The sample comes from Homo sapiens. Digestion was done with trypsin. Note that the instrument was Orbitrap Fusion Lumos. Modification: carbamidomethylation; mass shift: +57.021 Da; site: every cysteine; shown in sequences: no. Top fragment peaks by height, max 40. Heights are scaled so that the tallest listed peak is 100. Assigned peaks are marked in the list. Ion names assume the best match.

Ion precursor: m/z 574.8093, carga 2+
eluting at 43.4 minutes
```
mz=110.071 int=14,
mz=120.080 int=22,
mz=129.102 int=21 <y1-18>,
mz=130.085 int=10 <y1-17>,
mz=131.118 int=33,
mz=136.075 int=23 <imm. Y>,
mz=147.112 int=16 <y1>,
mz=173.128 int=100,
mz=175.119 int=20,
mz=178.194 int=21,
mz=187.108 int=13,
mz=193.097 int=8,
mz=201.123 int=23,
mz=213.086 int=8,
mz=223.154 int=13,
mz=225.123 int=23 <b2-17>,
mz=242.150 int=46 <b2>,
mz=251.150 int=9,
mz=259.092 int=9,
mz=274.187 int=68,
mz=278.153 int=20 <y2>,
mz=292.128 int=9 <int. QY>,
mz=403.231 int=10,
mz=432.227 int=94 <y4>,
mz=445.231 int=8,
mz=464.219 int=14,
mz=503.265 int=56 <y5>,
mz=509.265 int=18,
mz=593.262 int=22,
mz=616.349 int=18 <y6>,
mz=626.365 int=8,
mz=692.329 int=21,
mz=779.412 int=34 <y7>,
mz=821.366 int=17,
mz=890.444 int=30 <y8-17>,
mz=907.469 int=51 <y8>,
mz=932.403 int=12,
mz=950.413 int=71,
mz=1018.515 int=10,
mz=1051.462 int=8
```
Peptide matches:
1. LQQYIAPGMK: 0.99
Mods: none
Error: -1.7 ppm
Intensity explained: 44%
Protein match: Ephrin type-B receptor 3 (EPHB3, P54753)
Measured neutral mass: 1147.604 Da
Order not fixed by the main ion series: L1-Q2, P7-G8
Apparently also in the isolation window: SIEEVEADMK, charge 2, m/z 575.77; its peaks: b2 201.123, y4 464.219, y5 593.262, y6 692.329, y7 821.366, y8 950.413